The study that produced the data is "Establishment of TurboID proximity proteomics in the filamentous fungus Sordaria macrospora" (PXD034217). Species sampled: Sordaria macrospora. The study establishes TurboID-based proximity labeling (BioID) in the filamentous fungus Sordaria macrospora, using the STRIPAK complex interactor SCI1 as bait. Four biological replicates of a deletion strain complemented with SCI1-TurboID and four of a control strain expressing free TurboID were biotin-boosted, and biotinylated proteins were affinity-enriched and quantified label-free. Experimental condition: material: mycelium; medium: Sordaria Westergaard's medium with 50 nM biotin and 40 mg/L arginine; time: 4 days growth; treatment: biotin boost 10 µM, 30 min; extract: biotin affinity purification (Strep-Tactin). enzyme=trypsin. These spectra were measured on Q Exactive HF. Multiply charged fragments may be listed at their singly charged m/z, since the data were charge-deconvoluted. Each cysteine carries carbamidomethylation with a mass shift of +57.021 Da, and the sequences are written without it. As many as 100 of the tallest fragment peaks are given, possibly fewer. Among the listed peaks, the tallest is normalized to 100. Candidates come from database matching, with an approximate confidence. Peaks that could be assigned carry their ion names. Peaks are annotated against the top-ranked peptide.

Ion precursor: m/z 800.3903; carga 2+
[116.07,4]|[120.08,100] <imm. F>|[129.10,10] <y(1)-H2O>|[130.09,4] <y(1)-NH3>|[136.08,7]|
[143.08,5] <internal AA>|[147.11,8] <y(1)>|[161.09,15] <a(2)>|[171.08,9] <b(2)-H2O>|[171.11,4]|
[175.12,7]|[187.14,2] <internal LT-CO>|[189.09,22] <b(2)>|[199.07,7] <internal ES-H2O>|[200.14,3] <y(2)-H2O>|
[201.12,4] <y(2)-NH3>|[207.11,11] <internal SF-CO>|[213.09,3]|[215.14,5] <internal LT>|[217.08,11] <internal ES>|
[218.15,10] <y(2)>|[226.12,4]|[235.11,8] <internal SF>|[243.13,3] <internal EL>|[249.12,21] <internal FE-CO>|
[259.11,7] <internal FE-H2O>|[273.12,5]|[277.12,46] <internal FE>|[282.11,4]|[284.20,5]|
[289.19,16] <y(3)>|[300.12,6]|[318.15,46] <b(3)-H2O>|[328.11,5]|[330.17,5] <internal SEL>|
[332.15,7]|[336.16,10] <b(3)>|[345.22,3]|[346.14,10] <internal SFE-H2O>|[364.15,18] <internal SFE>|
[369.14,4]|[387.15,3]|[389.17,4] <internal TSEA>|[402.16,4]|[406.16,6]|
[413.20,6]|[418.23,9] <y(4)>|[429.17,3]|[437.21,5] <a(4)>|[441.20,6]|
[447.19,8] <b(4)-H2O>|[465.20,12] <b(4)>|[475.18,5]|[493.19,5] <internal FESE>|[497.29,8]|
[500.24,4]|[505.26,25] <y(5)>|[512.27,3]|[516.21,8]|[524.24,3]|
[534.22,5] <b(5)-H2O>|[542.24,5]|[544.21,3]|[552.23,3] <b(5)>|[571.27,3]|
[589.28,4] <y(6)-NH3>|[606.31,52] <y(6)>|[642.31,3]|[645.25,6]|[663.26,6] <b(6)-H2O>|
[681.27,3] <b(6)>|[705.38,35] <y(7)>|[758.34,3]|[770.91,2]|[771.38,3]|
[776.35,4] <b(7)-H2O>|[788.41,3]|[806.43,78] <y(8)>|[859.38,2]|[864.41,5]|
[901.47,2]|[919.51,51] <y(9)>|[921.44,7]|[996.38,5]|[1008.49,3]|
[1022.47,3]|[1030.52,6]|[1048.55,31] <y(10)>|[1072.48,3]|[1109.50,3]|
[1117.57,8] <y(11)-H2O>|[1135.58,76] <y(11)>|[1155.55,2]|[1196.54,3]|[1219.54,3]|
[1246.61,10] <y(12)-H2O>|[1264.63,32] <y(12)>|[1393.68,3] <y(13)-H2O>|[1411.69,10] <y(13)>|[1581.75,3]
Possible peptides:
* TSFESELTVTSEAAK - 99%
Elemental formula: C68H110N16O28
Calculated monoisotopic mass: 1598.7675 Da
Precursor error: -0.9 ppm
Explained intensity: 81%
Cleavages seen: 13 of 14
Species: Sordaria macrospora
Observed mass: 1598.766 Da
Order not shown by the fragments: T1-S2